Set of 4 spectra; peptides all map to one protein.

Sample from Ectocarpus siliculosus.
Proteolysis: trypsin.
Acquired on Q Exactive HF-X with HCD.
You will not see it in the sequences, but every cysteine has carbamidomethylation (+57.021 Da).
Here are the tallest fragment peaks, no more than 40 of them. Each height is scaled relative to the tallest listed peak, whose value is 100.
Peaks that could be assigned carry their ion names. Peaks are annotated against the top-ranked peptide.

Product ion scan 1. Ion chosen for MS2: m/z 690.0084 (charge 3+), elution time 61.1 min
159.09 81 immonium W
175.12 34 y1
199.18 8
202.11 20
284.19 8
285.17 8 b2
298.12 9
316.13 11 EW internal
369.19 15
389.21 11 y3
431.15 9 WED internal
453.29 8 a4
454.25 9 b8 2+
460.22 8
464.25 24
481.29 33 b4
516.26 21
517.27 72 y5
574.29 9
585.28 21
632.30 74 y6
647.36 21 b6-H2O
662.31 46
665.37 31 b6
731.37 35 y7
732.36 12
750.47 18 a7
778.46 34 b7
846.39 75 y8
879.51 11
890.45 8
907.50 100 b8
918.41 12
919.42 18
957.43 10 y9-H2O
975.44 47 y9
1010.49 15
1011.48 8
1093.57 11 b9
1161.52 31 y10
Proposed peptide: QRPVPSIEWEDVDGAVDR (firm, 99%)

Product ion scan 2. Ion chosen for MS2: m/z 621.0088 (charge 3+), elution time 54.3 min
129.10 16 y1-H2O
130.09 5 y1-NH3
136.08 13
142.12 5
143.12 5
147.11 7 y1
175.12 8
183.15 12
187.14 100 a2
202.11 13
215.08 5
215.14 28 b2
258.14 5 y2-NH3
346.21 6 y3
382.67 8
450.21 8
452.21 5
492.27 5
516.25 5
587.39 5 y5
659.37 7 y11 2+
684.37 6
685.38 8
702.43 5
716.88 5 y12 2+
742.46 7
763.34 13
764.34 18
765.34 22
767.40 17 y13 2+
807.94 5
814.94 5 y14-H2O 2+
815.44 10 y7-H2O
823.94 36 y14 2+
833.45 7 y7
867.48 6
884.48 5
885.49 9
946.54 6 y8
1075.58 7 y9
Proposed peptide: TILTDNKELMDKLAQK (firm, 99%)

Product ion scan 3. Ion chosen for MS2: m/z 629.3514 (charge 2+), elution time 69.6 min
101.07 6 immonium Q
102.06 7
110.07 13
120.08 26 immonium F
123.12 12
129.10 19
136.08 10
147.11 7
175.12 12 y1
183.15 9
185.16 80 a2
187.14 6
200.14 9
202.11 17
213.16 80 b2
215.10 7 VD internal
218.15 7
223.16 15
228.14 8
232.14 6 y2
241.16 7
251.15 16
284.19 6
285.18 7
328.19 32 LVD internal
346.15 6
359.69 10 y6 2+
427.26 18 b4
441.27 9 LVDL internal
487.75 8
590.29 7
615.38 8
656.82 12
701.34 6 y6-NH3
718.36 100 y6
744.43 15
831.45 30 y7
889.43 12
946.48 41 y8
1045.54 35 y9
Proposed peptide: VLVDLPNFQGR (firm, 99%)

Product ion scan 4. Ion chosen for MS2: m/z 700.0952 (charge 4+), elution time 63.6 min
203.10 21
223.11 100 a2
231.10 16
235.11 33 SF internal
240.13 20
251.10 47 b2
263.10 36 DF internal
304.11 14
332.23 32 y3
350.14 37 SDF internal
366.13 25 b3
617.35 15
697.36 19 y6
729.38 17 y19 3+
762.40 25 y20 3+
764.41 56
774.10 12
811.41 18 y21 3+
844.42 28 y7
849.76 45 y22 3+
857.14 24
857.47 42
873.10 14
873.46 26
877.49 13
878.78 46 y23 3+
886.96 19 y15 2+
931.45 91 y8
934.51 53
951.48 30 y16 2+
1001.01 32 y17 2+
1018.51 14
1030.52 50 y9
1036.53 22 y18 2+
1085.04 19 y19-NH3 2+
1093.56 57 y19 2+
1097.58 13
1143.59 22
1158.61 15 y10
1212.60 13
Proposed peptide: YSDFVNAVEKDEIEKVSFSYDGKK (firm, 99%)

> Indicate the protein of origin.
FtsH protease (FTSH, D8LBE1).

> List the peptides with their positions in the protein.
YSDFVNAVEKDEIEKVSFSYDGKK (131-154), VLVDLPNFQGR (431-441), QRPVPSIEWEDVDGAVDR (490-507), TILTDNKELMDKLAQK (675-690).

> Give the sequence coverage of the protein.
The peptides include 69 of the 738 residues of the protein (9%).